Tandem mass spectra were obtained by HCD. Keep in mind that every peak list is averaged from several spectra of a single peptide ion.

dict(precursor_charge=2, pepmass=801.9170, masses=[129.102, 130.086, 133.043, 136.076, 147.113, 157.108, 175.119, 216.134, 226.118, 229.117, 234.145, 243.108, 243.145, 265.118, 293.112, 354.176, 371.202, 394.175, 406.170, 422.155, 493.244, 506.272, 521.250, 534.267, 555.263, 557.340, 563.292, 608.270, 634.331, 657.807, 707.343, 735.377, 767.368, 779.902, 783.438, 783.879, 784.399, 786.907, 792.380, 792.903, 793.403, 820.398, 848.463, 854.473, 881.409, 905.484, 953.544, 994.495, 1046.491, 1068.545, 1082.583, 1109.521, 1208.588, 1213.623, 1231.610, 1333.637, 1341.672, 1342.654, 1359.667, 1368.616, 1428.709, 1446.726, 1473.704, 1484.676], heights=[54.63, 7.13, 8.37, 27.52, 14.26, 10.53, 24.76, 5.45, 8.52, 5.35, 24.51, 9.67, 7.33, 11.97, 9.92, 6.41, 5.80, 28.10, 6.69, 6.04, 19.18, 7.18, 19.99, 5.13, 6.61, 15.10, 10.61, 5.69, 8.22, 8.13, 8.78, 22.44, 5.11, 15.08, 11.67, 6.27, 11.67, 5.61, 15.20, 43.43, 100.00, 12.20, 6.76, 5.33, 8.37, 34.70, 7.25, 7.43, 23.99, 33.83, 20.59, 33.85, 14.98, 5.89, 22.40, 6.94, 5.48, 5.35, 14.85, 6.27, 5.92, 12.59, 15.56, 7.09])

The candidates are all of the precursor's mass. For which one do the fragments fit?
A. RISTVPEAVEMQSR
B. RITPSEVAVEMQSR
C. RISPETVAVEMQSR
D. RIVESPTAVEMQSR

A = RISTVPEAVEMQSR. Matching b and y ions: 14 for A, 12 for B, 12 for C and 12 for D.

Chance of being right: 99%
Marked peaks: y1-H2O = 157.108, y1 = 175.119, y4 = 521.250, b5 = 557.340, b7 = 783.438, parent-NH3^2 = 793.403, y7 = 820.398, b8 = 854.473, b9 = 953.544, y9 = 1046.491, b10 = 1082.583, b11 = 1213.623, y12 = 1333.637, b12 = 1341.672, b12 M+1 = 1342.654, b13 = 1428.709, y13 = 1446.726